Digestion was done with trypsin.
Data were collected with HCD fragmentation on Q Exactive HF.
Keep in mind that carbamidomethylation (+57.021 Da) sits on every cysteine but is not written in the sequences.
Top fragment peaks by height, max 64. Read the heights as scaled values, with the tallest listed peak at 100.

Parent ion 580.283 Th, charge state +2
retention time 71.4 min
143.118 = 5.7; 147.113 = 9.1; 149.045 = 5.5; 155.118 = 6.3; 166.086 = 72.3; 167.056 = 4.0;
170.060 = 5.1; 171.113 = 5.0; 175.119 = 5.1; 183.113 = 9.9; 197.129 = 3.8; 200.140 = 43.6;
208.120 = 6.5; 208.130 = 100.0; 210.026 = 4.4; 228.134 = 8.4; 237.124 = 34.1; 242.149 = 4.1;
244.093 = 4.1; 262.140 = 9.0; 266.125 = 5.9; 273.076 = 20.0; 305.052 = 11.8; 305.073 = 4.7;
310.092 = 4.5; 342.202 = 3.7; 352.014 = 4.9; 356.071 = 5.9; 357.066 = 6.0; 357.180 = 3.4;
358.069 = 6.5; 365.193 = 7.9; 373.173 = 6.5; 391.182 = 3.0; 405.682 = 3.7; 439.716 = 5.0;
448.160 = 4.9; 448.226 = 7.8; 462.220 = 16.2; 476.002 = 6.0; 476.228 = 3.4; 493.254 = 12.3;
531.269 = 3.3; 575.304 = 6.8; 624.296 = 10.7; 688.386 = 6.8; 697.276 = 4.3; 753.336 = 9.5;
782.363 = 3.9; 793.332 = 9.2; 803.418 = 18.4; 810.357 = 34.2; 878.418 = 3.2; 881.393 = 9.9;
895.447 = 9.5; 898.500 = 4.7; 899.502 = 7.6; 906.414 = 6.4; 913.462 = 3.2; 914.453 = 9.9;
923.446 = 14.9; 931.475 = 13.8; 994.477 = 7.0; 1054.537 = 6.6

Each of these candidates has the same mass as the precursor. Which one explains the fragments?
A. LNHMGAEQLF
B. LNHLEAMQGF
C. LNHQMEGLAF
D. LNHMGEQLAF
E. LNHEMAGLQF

Answer: C (LNHQMEGLAF).

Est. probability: 99%
Fragment assignments:
166.086  y1
237.124  y2
228.134  b2
365.193  b3
493.254  b4
624.296  b5
753.336  b6
810.357  b7
405.682  b7²⁺
923.446  b8
462.220  b8²⁺
994.477  b9
476.228  b4-NH3
793.332  b7-NH3
906.414  b8-NH3
200.140  a2
782.363  a7
895.447  a8
143.118  internal GL-CO
171.113  internal GL
242.149  internal GLA
266.125  internal HQ